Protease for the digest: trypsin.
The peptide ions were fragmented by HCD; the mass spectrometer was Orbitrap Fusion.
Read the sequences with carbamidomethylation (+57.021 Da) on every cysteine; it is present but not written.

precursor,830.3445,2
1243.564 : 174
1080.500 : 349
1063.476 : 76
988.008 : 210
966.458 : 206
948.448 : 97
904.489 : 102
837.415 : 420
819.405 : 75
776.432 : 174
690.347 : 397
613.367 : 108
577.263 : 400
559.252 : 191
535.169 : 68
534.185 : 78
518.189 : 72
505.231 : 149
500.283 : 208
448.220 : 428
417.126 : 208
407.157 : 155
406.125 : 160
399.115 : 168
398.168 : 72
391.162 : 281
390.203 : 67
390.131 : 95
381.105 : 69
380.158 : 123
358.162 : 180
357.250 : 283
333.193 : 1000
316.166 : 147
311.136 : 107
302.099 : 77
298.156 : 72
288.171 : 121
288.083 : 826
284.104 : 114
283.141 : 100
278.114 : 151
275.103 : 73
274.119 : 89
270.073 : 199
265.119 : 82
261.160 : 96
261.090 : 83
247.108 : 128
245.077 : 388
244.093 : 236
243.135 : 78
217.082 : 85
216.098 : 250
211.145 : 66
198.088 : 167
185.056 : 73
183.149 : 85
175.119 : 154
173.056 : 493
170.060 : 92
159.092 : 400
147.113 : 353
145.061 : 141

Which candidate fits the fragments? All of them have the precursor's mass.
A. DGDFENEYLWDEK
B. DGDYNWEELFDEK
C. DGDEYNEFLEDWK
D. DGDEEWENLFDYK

DGDEYNEFLEDWK, choice C. Counting the matched b and y ions gives 5 for A, 3 for B, 12 for C and 5 for D.

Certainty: very high, 99%
Explained peaks: a2 at 145.061, y1 at 147.113, imm(W) at 159.092, b2 at 173.056, int NE-CO at 216.098, int DE-CO at 217.082, int LE at 243.135, int NE at 244.093, int DE at 245.077, int FL at 261.160, b3-H2O at 270.073, int YN at 278.114, b3 at 288.083, int GDE at 302.099, y2-NH3 at 316.166, y2 at 333.193, int LED at 358.162, int EFL at 390.203, int NEF at 391.162, b4-H2O at 399.115, int EYN at 407.157, b4 at 417.126, y3 at 448.220, int FLED at 505.231, y4-H2O at 559.252, y4 at 577.263, y5 at 690.347, y6-H2O at 819.405, y6 at 837.415, y7-H2O at 948.448, y7 at 966.458, y8-NH3 at 1063.476, y8 at 1080.500, y9 at 1243.564